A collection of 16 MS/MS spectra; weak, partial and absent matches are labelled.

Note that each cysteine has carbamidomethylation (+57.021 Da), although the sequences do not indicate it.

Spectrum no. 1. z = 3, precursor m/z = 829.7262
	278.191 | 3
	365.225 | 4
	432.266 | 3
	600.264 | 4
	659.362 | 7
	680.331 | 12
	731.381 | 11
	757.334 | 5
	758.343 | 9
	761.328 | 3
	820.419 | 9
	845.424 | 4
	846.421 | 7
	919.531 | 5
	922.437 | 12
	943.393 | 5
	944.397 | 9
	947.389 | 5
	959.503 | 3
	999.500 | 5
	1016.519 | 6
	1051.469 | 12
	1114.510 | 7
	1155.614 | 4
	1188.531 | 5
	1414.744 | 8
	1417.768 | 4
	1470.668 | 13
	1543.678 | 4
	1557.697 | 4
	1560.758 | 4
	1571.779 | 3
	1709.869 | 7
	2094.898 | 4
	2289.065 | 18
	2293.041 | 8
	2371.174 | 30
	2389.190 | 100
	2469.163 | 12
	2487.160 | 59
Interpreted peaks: y6 680.331, y8 922.437, y9 1051.469, y10 1188.531, y13 1470.668, y14 1557.697, b4-H3PO4 432.266, b9-H3PO4 919.531, b9-H2O 999.500, b16-H3PO4 1709.869, precursor 2487.160
Suggested sequence: S(ph)R(+6)LSSLSLSPANHENQPSEGER(+6) (possible); or SR(+6)LS(ph)SLSLSPANHENQPSEGER(+6) (unlikely); or SR(+6)LSSLS(ph)LSPANHENQPSEGER(+6) (unlikely); or SR(+6)LSS(ph)LSLSPANHENQPSEGER(+6) (unlikely)
The doubt is over which residue is modified.

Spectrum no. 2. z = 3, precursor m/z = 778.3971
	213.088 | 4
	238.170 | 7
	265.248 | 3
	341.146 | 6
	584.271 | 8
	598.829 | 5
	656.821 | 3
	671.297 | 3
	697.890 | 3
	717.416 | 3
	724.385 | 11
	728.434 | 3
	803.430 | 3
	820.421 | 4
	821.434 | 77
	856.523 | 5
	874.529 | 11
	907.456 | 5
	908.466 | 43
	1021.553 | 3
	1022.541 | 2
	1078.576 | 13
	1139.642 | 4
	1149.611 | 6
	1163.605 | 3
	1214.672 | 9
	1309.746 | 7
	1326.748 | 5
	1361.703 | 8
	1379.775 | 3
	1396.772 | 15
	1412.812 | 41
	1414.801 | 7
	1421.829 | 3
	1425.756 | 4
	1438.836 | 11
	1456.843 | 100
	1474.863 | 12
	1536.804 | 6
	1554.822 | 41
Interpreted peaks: y2 238.170, y7 724.385, y8 821.434, y9 908.466, y10 1021.553, y11 1078.576, y12 1149.611, y14 1361.703, b2 265.248, b13++ 656.821, y8-H2O 803.430, b9-H3PO4 874.529, b13-H3PO4 1214.672, b15-H3PO4 1414.801, internal PD 213.088, internal PGDA 341.146, internal PGSQVD 584.271
Suggested sequence: K(+4)K(+4)PGDASS(ph)LPDAGLSPGSQVDSK(+4) (likely); or K(+4)K(+4)PGDAS(ph)SLPDAGLSPGSQVDSK(+4) (unlikely)
The doubt is over which residue is modified.

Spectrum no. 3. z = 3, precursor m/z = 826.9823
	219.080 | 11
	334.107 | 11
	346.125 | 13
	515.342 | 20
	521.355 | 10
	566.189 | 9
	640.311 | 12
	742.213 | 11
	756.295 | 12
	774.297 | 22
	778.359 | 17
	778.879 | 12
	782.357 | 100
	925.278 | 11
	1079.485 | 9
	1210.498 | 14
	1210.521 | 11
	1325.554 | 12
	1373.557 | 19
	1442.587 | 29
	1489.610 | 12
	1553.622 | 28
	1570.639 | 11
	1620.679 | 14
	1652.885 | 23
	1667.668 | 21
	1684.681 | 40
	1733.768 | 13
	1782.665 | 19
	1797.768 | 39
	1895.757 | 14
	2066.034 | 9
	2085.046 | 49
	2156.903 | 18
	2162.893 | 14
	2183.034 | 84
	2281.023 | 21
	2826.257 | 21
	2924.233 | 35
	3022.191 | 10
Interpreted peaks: y8 640.311, y13 1210.498, y14 1373.557, y17 1782.665, y18 1895.757, b2 219.080, b3 334.107, y15-H3PO4 1442.587, y16-H3PO4 1570.639, y17-H3PO4 1684.681, y18-H3PO4 1797.768, y21-H3PO4 2162.893, b5-H2O 566.189
Suggested sequence: SMDSYLNQS(ph)YGM(ox)DNHSGGGGGSR(+6) (probable)
Backbone bonds with an ion: 7 of 22 | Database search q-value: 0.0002 | Order taken from the database: S1-M2, S4-Y5, N7-S9, G11-H15, S16-R23

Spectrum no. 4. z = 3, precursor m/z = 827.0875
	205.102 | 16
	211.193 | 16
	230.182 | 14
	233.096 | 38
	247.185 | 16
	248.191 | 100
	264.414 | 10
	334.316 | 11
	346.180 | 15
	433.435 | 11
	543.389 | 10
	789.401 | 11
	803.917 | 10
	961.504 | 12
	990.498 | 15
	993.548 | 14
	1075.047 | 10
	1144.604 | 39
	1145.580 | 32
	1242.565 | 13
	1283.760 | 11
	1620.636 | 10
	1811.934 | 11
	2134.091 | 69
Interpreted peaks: y2 248.191, y10 993.548, y19 2134.091, b2 233.096, b3 346.180, y2-H2O 230.182, b10-H3PO4 1144.604, b18-H3PO4++ 961.504, a2 205.102
Suggested sequence: TMIIS(ph)PER(+6)LDPFADGGK(+4)TPDPK(+4) (probable)
Backbone bonds with an ion: 4 of 21 | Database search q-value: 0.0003 | Order taken from the database: T1-M2, I4-F12, A13-D20, P21-K22

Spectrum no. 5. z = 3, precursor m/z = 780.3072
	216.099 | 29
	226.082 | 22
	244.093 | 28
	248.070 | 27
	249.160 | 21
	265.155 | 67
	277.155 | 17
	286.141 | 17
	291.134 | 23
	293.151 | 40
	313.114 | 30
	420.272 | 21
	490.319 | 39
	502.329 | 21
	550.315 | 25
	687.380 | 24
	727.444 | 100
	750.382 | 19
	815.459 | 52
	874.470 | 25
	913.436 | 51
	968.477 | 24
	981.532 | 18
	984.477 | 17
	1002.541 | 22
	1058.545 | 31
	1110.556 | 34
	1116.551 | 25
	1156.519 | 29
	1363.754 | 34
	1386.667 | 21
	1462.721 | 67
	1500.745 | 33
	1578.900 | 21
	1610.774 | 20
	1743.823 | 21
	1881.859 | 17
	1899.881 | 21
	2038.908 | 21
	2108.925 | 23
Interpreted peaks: y4 502.329, y6 727.444, y7 874.470, y8 1002.541, b2 244.093, y12-H3PO4 1386.667, y13-H3PO4++ 750.382, y15-H3PO4 1743.823, b2-H2O 226.082, b3-H3PO4 313.114, a2 216.099
Suggested sequence: NES(ph)SDEIS(ph)DAEQM(ox)PQHTLK(+4) (likely); or NESS(ph)DEIS(ph)DAEQM(ox)PQHTLK(+4) (unlikely)
The doubt is over which residue is modified.

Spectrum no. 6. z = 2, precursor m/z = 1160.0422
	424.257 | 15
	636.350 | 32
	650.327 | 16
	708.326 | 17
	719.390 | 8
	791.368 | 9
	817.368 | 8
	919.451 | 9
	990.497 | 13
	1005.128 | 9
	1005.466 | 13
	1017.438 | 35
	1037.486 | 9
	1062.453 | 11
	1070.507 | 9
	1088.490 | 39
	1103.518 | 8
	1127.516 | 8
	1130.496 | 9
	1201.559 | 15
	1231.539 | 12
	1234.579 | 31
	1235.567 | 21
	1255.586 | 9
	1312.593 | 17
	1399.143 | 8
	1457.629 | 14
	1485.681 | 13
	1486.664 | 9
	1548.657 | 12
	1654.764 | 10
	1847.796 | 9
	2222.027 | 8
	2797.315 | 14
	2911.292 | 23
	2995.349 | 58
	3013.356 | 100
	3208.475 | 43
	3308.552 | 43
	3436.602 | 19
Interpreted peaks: y6 708.326, y9 1130.496, y10 1231.539, y13 1548.657, y16 1847.796, y7-H3PO4 791.368, y11-H3PO4 1234.579
Suggested sequence: SATIVADLSETTIQT(ph)PDGEER(+6) (probable)
Backbone bonds with an ion: 5 of 20 | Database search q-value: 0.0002 | Order taken from the database: S1-V5, A6-L8, S9-T11, I13-T15, P16-R21

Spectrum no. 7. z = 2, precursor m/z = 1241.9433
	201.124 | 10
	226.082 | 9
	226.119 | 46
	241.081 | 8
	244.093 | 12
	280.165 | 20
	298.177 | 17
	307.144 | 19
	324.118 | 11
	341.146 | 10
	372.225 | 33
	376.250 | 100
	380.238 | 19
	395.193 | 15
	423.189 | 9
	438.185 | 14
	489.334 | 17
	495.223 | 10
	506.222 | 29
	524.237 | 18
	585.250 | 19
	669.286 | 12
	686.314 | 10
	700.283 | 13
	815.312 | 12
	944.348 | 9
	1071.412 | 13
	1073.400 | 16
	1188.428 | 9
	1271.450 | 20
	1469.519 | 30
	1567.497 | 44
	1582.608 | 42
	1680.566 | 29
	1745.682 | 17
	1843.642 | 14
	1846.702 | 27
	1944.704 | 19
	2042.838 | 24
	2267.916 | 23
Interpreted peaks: y2 307.144, y3 438.185, y4 585.250, y5 700.283, y6 815.312, y7 944.348, y8 1073.400, y9 1188.428, b2 244.093, b3 341.146, y10-H3PO4 1271.450, y12-H3PO4 1567.497, y13-H3PO4 1680.566, y14-H3PO4 1843.642, y15-H3PO4 1944.704, b2-H2O 226.082, b3-NH3 324.118, b4-NH3 423.189, b5-NH3 524.237, b6-H2O 686.314, internal PVT-H2O 280.165, internal PVT 298.177
Suggested sequence: QDPVTYIS(ph)ET(ph)DEEDDFMCK at M+1 (confident)
Backbone bonds with an ion: 10 of 18 | Order taken from the database: Q1-D2, V4-T10, C18-K19

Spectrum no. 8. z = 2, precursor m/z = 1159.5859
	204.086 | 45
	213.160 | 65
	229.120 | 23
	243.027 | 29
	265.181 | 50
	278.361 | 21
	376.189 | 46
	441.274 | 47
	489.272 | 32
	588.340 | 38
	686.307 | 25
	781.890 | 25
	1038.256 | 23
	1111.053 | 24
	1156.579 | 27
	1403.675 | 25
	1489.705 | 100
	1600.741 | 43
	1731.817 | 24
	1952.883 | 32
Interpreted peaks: y2 265.181, y13 1489.705, b2 213.160, b4 441.274, b5 588.340, y14-NH3 1600.741, b13-NH3 1403.675, internal VE 229.120, internal VEF 376.189, internal VEFL 489.272
Suggested sequence: IVVEFLQSNSDSTYEDLINK(+4) (probable)
Backbone bonds with an ion: 5 of 19 | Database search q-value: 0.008 | Order taken from the database: I1-V2, V3-E4, L6-Q7, S8-I18, N19-K20

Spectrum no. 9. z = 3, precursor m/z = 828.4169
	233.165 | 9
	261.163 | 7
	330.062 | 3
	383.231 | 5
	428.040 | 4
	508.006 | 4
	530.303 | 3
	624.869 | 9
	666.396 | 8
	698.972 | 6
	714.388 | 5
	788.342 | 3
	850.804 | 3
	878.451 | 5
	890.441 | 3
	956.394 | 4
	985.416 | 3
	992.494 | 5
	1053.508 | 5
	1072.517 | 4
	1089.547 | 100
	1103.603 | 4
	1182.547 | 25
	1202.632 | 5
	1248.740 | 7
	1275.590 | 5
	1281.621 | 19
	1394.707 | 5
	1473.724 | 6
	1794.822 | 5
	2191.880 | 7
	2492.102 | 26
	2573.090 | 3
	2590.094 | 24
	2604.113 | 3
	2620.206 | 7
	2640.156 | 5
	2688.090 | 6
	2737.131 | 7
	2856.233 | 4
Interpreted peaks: y4 530.303, y7 878.451, y8 992.494, y9 1089.547, y10 1202.632, b8 890.441, b9 1053.508, b10 1182.547, b11 1281.621, b12 1394.707, y9-NH3 1072.517
Suggested sequence: IIDK(+4)EGDDYEVIPNSNFYVSR(+6) (probable)
Backbone bonds with an ion: 8 of 20 | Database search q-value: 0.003 | Order taken from the database: I1-D8, S15-F17, Y18-R21

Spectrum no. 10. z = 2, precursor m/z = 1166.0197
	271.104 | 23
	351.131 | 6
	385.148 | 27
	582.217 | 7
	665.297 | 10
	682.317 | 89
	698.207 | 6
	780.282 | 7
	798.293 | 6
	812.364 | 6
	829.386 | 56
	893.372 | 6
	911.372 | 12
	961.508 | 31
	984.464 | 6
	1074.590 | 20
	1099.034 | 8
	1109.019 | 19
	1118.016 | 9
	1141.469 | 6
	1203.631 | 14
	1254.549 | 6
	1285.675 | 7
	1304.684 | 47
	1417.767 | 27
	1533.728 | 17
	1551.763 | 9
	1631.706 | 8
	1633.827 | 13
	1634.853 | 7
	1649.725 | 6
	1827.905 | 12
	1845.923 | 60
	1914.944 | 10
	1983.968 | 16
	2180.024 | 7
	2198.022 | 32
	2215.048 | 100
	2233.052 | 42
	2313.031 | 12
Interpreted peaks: y2 271.104, y3 385.148, y6 682.317, y7 829.386, y8 961.508, y9 1074.590, y10 1203.631, y11 1304.684, y12 1417.767, y14 1633.827, y16 1845.923, b7 698.207, b15 1649.725, b20 2198.022, y6-NH3 665.297, y7-NH3 812.364, y16-H2O 1827.905, y17-H3PO4 1914.944, b15-H3PO4 1551.763, b15-H2O 1631.706
Suggested sequence: SGSSS(ph)PDSEITELK(+4)FPSINHD (likely); or SGS(ph)SSPDSEITELK(+4)FPSINHD (unlikely); or SGSS(ph)SPDSEITELK(+4)FPSINHD (unlikely); or S(ph)GSSSPDSEITELK(+4)FPSINHD (unlikely)
The doubt is over which residue is modified.

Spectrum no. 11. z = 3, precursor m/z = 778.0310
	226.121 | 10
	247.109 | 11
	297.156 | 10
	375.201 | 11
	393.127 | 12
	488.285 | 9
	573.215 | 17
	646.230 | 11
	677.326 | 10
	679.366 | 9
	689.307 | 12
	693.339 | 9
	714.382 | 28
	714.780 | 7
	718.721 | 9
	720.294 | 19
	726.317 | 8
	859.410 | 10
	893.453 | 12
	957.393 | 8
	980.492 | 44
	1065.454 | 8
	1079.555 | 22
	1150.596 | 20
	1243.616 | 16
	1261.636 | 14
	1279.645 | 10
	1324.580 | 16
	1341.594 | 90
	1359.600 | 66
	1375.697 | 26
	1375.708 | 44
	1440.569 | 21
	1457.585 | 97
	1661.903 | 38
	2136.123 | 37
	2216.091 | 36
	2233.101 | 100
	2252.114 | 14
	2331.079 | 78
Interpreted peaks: y6 693.339, y8 893.453, y9 980.492, y10 1079.555, y11 1150.596, y13 1375.697, y16 1661.903, b8 957.393, y12-NH3 1261.636, b5-H3PO4 573.215, b8-H3PO4 859.410, internal PQA 297.156
Suggested sequence: S(ph)R(+6)SSS(ph)PGK(+4)PQAVSSLNSSHSR(+6) (possible); or SR(+6)S(ph)SS(ph)PGK(+4)PQAVSSLNSSHSR(+6) (unlikely); or SR(+6)SS(ph)S(ph)PGK(+4)PQAVSSLNSSHSR(+6) (unlikely); or S(ph)R(+6)S(ph)SSPGK(+4)PQAVSSLNSSHSR(+6) (unlikely)
The doubt is over which residue is modified.

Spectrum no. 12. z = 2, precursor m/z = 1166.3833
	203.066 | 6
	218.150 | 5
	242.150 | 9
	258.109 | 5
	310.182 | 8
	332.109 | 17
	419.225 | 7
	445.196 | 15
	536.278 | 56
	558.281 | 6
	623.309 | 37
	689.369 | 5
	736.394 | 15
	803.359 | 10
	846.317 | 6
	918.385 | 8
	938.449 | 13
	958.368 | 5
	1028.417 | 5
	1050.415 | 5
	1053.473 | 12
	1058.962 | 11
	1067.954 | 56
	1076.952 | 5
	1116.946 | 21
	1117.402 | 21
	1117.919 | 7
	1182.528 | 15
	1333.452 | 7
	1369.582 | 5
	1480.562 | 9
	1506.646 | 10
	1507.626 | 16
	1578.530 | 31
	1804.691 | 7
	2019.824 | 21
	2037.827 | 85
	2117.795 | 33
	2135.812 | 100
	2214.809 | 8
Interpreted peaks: y2 218.150, y4 419.225, b2 203.066, b3 332.109, b4 445.196, b5 558.281, y8-H3PO4 803.359, y9-H3PO4 918.385, b12-H3PO4 1333.452, precursor-H3PO4++ 1117.402
Suggested sequence: SDELLGS(ph)DDS(ph)HDGES(ph)ESNAK (likely)

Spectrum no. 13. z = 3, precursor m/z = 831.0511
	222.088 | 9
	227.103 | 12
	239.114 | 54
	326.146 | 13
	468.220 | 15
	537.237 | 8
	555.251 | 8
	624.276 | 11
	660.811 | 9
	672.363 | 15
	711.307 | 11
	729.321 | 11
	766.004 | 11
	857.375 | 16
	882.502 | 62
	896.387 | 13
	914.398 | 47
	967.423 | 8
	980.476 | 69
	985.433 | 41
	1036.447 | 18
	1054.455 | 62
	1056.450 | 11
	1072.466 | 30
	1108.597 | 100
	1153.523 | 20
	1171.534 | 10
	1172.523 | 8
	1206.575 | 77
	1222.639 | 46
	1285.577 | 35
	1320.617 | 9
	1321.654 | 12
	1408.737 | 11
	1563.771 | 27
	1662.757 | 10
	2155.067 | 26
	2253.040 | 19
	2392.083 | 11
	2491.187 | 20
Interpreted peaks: y8 980.476, y10 1206.575, y11 1320.617, y11++ 660.811, y22 2253.040, b2 239.114, b3 326.146, b5 468.220, b6 555.251, b8 729.321, b9 857.375, b10 914.398, b11 985.433, b12 1072.466, b13 1171.534, b14 1285.577, y6-H3PO4 672.363, y8-H3PO4 882.502, y10-H3PO4 1108.597, y11-H3PO4 1222.639, y13-H3PO4 1408.737, y22-H3PO4 2155.067, b6-H2O 537.237, b7-H2O 624.276, b8-H2O 711.307, b10-H2O 896.387, b11-H2O 967.423, b12-H2O 1054.455, b13-H2O 1153.523, internal PE 227.103
Suggested sequence: THSAASSSQGASVNPEPLHS(ph)SLDK(+4) (possible); or THSAASSSQGASVNPEPLHSS(ph)LDK(+4) (possible)
The doubt is over which residue is modified.

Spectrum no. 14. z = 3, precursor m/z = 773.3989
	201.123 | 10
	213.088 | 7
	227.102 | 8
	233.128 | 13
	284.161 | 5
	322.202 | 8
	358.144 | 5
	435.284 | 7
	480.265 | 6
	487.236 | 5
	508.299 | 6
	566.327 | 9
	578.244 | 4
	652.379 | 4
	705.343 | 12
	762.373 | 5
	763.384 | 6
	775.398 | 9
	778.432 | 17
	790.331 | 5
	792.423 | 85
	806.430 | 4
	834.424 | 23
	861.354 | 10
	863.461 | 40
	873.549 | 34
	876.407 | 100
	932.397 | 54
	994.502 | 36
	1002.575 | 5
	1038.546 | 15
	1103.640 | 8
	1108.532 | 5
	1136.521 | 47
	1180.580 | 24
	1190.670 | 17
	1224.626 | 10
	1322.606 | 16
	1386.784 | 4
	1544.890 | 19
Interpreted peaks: y8 873.549, y10 1103.640, y11 1190.670, y13 1386.784, b4 578.244, b6 790.331, b7 861.354, b8 932.397, b4-H3PO4 480.265, b7-H3PO4 763.384, b8-H3PO4 834.424, internal PVS 284.161, internal PAWLAL 652.379
Suggested sequence: R(+6)FST(ph)PDAAPVSTEPAWLALAK(+4) (possible); or R(+6)FS(ph)TPDAAPVSTEPAWLALAK(+4) (unlikely)
The doubt is over which residue is modified.

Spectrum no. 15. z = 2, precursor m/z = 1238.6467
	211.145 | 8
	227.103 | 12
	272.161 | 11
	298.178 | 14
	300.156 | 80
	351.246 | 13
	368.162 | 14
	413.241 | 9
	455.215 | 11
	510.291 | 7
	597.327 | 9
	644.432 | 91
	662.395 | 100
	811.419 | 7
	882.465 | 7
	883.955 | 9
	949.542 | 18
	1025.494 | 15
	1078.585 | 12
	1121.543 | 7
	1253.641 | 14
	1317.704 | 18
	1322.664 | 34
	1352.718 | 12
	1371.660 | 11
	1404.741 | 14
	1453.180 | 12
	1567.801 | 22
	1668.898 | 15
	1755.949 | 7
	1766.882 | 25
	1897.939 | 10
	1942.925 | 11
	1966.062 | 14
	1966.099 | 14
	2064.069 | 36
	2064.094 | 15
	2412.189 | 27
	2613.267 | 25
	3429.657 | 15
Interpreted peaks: y6 644.432, y8 882.465, y13 1253.641, y14 1352.718, y18 1766.882, y18++ 883.955, y21 2064.069, b3 300.156, b4 413.241, b5 510.291, y18-H3PO4 1668.898, y19-H3PO4 1755.949, y21-H3PO4 1966.062, a3 272.161, internal IP 211.145, internal PIS 298.178
Suggested sequence: GELIPISPSTEVGGSGIGT(ph)PPSVLK(+4) (probable)
Backbone bonds with an ion: 8 of 24 | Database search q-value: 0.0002 | Order taken from the database: G1-L3, I6-S7, P8-E11, G13-I17, G18-T19, P20-K25

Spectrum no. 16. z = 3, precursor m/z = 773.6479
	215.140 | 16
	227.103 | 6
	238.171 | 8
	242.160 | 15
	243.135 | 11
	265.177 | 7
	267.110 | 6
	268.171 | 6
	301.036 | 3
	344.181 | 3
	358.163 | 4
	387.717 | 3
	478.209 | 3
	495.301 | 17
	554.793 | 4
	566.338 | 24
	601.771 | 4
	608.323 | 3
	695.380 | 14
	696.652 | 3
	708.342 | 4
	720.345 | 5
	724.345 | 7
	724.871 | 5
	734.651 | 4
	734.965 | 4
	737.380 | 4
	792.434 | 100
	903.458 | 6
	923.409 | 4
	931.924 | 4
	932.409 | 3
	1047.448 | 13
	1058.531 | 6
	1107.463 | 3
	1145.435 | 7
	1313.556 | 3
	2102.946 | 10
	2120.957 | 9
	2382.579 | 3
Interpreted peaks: y2 268.171, y5 495.301, y6 566.338, y7 695.380, y8 792.434, b2 243.135, b3 358.163, b6 720.345, b9 1145.435, y8-H2O++ 387.717, y9-NH3 903.458, y17-H3PO4++ 932.409, b9-H3PO4 1047.448, a2 215.140, internal PE 227.103, internal DDDK(+4) 478.209
Suggested sequence: LEDDDK(+4)S(ph)EESS(ph)QPEAGAVSR(+6) (likely); or LEDDDK(+4)S(ph)EES(ph)SQPEAGAVSR(+6) (unlikely)
The doubt is over which residue is modified.

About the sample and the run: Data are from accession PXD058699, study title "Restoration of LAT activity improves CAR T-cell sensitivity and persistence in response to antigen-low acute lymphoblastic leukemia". The sample derives from Homo sapiens. enzyme=trypsin. Mass spectrometer: Q Exactive HF-X. Processing: isotope clusters collapsed and converted to charge 1; other peaks left as measured.